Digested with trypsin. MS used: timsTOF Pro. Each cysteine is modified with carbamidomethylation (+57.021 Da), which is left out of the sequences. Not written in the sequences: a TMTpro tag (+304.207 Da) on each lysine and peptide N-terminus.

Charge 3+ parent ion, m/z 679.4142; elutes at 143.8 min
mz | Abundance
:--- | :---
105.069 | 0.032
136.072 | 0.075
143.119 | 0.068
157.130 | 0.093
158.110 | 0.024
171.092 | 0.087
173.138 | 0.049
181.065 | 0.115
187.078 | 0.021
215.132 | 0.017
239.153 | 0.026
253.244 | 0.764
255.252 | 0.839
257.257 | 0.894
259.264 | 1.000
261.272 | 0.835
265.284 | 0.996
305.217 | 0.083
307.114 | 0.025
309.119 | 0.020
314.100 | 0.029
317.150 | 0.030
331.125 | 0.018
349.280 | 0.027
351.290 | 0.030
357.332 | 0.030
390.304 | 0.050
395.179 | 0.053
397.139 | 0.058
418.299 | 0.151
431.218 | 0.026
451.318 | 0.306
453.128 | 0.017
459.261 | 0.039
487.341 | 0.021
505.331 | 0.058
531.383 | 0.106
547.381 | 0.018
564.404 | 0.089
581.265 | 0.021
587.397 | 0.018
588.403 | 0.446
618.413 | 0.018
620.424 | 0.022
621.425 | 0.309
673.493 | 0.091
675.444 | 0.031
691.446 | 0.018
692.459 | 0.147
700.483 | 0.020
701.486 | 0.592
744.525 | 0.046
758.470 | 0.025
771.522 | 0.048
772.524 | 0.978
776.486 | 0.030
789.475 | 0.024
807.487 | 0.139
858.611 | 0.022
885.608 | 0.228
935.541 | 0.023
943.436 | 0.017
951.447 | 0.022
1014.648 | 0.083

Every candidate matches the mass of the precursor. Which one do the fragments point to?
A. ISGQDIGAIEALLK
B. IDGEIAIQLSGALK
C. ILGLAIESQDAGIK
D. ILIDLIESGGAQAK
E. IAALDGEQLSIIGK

C, which is ILGLAIESQDAGIK. Matched ions (b and y): 4 for A, 4 for B, 13 for C, 3 for D and 3 for E.

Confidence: high, 99%
Marked peaks:
b5: 772.524
b4: 701.486
b3: 588.403
y3: 621.425
y1: 451.318
b6: 885.608
b1: 418.299
y4: 692.459
y5: 807.487
b2: 531.383
a4: 673.493
y2: 564.404
b7: 1014.648
a1: 390.304
a5: 744.525
y5-H2O: 789.475
y6: 935.541
y2-NH3: 547.381
int(SQD): 331.125